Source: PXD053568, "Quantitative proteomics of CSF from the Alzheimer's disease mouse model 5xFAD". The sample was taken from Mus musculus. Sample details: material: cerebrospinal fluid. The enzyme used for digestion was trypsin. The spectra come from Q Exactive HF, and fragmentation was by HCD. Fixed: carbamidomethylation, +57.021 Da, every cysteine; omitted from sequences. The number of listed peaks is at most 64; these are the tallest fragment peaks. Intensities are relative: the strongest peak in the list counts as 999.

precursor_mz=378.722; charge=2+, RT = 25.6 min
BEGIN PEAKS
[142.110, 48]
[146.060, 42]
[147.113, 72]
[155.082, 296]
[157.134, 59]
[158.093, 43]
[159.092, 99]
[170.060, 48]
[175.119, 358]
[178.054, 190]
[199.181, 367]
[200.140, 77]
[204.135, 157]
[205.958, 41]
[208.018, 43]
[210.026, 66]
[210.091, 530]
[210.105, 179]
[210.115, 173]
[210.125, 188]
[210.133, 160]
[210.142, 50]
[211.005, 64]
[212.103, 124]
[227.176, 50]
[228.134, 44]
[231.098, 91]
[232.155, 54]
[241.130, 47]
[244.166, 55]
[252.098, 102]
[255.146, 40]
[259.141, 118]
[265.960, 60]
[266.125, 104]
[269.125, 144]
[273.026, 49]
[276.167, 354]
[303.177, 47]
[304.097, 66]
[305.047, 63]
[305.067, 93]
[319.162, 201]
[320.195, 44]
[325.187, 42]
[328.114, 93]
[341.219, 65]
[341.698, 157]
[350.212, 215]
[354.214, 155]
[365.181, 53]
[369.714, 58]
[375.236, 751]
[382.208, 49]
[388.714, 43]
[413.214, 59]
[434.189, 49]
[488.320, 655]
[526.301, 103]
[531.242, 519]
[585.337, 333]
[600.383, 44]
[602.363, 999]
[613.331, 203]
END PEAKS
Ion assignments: 175.12 is y1 +R; 276.17 is y2 +T; 375.24 is y3 +V; 488.32 is y4 +L; 602.36 is y5 +N; 350.21 is y6²⁺ +P; 155.08 is b2 +GP; 269.13 is b3 +N; 382.21 is b4 +L; 158.09 is y1-NH3; 259.14 is y2-NH3; 585.34 is y5-NH3; 341.70 is y6-NH3²⁺; 252.10 is b3-NH3; 365.18 is b4-NH3; 241.13 is a3; 354.21 is a4; 369.71 is precursor-H2O²⁺; 200.14 is internal NL-CO; 212.10 is internal PN; 228.13 is internal NL; 325.19 is internal PNL
Best candidate: GPNLVTR
Confidence in the match: 99%
Modifications: none
Calculated monoisotopic mass: 755.4290 Da
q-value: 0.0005
From protein: Albumin (Alb, P07724)
Species: Mus musculus